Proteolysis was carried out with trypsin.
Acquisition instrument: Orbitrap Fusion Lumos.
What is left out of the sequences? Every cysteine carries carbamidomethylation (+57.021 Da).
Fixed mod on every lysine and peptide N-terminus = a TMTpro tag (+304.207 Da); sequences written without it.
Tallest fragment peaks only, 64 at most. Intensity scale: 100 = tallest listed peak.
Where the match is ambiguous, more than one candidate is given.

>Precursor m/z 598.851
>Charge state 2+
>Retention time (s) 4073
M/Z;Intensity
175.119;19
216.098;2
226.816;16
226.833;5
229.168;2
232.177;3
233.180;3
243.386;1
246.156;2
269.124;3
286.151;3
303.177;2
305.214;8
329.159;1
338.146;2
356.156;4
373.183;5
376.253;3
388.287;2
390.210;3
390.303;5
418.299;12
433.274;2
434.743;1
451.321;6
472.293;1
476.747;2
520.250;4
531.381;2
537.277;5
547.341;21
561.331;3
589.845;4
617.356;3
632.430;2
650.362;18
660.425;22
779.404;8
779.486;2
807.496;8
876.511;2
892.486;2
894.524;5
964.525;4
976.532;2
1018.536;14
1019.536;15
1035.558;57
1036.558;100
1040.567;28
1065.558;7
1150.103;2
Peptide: IEIFSQR
Match confidence: 0.99
Mods: only the fixed ones
Bonds covered: 6 of 6
Precursor neutral mass: 1195.687 Da
Order not fixed by the main ion series: none
Annotated peaks: 175.119 is y1 | 286.151 is y2-NH3 | 303.177 is y2 | 305.214 is intact tag | 373.183 is y3-NH3 | 390.210 is y3 | 390.303 is a1 | 418.299 is b1 | 520.250 is y4-NH3 | 537.277 is y4 | 547.341 is b2 | 589.845 is precursor-H2O++ | 632.430 is a3 | 650.362 is y5 | 660.425 is b3 | 779.404 is y6 | 807.496 is b4 | 876.511 is b5-H2O | 894.524 is b5